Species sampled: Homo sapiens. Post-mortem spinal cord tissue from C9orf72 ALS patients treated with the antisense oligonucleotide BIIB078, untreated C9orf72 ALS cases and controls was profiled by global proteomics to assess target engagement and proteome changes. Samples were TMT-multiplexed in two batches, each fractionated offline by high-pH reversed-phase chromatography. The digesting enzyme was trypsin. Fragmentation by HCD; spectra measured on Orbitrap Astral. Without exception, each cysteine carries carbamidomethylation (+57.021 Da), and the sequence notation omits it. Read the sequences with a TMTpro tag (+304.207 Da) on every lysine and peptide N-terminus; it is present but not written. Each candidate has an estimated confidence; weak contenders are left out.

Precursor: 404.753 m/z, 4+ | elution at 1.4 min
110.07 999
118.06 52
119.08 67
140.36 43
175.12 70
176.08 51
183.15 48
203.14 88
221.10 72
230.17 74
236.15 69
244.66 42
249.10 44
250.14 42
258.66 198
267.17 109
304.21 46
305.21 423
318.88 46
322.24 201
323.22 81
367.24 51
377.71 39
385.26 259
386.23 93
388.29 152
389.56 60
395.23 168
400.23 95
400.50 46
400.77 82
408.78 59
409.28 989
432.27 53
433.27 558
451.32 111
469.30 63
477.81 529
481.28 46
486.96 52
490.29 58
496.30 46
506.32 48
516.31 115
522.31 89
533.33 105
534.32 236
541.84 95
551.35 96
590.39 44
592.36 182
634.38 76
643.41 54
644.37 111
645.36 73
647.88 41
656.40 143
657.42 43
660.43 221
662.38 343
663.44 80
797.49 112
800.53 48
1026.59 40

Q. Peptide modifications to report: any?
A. Nope.

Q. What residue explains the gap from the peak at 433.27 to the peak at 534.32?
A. The spacing comes out at 101.05. That corresponds to threonine (T), residue mass 101.05.

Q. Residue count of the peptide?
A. It has 8 residues.

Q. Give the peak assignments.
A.
- 451.32: y1 +K
- 304.21: y2²⁺ +R
- 203.14: y2³⁺
- 409.28: y4²⁺ +PI
- 477.81: y5²⁺ +H
- 318.88: y5³⁺
- 541.84: y6²⁺ +Q
- 592.36: y7²⁺ +T
- 433.27: b1 +Q
- 534.32: b2 +T
- 662.38: b3 +Q
- 590.39: y2-NH3
- 800.53: y4-NH3
- 400.77: y4-NH3²⁺
- 469.30: y5-NH3²⁺
- 533.33: y6-NH3²⁺
- 516.31: b2-H2O
- 644.37: b3-H2O
- 506.32: a2
- 634.38: a3
- 400.50: precursor-NH3⁴⁺
- 367.24: internal PIR
- 110.07: imm. H
- 305.21: cleaved tag

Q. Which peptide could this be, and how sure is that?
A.
1. QTQHPIRK | 99%

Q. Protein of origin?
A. Glucose-6-phosphate isomerase (GPI, P06744), residues 411 to 418.

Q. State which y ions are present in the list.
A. y1, y2, y4, y5, y6 and y7.